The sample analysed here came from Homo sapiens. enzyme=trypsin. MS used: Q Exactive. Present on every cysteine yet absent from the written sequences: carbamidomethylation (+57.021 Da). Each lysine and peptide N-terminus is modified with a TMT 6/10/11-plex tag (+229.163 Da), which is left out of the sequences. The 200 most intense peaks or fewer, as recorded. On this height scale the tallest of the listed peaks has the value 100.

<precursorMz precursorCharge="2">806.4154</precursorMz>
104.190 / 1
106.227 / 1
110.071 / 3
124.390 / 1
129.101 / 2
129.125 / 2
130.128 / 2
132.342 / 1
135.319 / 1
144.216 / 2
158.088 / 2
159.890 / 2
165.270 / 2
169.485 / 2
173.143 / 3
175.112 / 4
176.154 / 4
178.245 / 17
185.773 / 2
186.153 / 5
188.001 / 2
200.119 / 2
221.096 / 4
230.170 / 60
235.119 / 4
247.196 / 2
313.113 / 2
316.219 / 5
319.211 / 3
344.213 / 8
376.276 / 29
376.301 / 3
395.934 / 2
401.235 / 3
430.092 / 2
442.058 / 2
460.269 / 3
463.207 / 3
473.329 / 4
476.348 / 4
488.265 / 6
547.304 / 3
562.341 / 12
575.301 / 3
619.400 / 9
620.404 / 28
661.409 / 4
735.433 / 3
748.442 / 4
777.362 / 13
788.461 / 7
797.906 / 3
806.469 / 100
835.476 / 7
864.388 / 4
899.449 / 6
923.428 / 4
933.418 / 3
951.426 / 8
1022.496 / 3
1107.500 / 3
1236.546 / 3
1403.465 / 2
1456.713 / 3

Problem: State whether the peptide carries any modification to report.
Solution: No.

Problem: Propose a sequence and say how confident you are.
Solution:
1. NGSSSDSSVGEK: 99%

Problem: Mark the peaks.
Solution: 129.125: reporter, 130.128: reporter, 230.170: cleaved tag, 316.219: a1, 344.213: b1, 376.276: y1, 401.235: b2, 460.269: a3, 488.265: b3, 547.304: a4, 562.341: y3, 575.301: b4, 661.409: y4, 748.442: y5, 777.362: b6, 797.906: p-NH3 2+, 835.476: y6, 864.388: b7, 923.428: a8, 933.418: b8-H2O, 951.426: b8, 1107.500: b10, 1236.546: b11